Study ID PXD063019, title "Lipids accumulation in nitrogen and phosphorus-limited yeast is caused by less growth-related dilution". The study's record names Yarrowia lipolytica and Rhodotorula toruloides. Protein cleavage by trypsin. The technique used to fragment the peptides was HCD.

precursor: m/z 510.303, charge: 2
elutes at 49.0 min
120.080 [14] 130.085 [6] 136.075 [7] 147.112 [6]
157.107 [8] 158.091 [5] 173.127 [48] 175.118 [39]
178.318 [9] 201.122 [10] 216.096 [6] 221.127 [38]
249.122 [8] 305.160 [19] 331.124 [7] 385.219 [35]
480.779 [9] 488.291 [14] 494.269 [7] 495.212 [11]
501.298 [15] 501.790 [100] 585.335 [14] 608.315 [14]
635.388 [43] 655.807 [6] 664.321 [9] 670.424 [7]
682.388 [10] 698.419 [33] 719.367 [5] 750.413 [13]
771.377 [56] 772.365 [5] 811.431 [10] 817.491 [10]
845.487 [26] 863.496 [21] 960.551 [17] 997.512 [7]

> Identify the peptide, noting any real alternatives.
1. RLDTVIFR (99%)

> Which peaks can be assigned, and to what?
501.790 is prec-NH3²⁺, 173.127 is int TV-CO, 635.388 is y5, 175.118 is y1, 385.219 is b3, 698.419 is b6, 845.487 is b7, 863.496 is y7, 305.160 is y2-NH3, 501.298 is prec-H2O²⁺, 585.335 is b5, 120.080 is F immonium, 750.413 is y6, 817.491 is a7, 201.122 is int TV, 157.107 is y1-H2O, 670.424 is a6, 158.091 is y1-NH3

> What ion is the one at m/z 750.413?
That's y6 at m/z 750.413, in other words the last 6 residues (DTVIFR), charge 1+.

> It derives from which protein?
RNA-binding S4 domain-containing protein (AAT19DRAFT_10250, A0A2T0A064, Rhodotorula toruloides), residues 108 to 115; the same sequence is also encoded elsewhere (other genes: 2).